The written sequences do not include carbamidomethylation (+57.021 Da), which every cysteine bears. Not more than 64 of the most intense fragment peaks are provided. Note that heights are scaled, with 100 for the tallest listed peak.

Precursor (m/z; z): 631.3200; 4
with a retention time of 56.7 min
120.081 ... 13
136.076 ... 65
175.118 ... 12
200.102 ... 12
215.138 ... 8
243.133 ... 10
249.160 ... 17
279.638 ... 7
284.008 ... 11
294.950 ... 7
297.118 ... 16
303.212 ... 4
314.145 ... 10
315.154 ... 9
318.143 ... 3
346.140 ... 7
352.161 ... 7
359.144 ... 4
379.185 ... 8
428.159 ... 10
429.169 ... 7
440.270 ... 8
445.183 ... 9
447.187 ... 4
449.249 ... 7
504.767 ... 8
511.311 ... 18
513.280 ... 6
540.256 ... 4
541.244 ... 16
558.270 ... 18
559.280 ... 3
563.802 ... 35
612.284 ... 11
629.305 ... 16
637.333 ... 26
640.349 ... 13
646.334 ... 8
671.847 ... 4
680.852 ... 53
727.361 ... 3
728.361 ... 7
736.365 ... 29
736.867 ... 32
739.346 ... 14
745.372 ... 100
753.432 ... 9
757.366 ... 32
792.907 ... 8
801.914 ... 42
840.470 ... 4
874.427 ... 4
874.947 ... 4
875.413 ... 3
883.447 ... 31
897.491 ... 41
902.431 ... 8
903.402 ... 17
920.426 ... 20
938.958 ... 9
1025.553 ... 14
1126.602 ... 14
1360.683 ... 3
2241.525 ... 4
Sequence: QGQMLAQYIESFTQGSIEAHKR [90%]
Modifications: none; Chemical formula: C109H172N32O35S; Theoretical neutral mass: 2521.2384 Da; Precursor error: +5.0 ppm; Protein match: Dipeptidyl peptidase 3 (DPP3, Q9NY33); Protein positions: 274-295; Organism: Homo sapiens; Observed mass: 2521.251 Da; Residues whose order the peaks leave open: Q1-Q3
Ions assigned: 175.118 y1; 303.212 y2; 440.270 y3; 511.311 y4; 640.349 y5; 753.432 y6; 840.470 y7; 897.491 y8; 449.249 y8^2; 1025.553 y9; 513.280 y9^2; 1126.602 y10; 563.802 y10^2; 637.333 y11^2; 1360.683 y12; 680.852 y12^2; 745.372 y13^2; 801.914 y14^2; 883.447 y15^2; 314.145 b3; 445.183 b4; 558.270 b5; 629.305 b6; 757.366 b7; 920.426 b8; 504.767 y9-NH3^2; 671.847 y12-H2O^2; 736.365 y13-H2O^2; 736.867 y13-NH3^2; 792.907 y14-H2O^2; 874.427 y15-H2O^2; 874.947 y15-NH3^2; 938.958 y16-NH3^2; 297.118 b3-NH3; 428.159 b4-NH3; 540.256 b5-H2O; 541.244 b5-NH3; 612.284 b6-NH3; 739.346 b7-H2O; 902.431 b8-H2O; 903.402 b8-NH3; 200.102 int(AQ); 215.138 int(IE-CO); 243.133 int(IE); 120.081 imm. F; 136.076 imm. Y

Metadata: Taxon: Homo sapiens. Tandem mass spectra were obtained by HCD.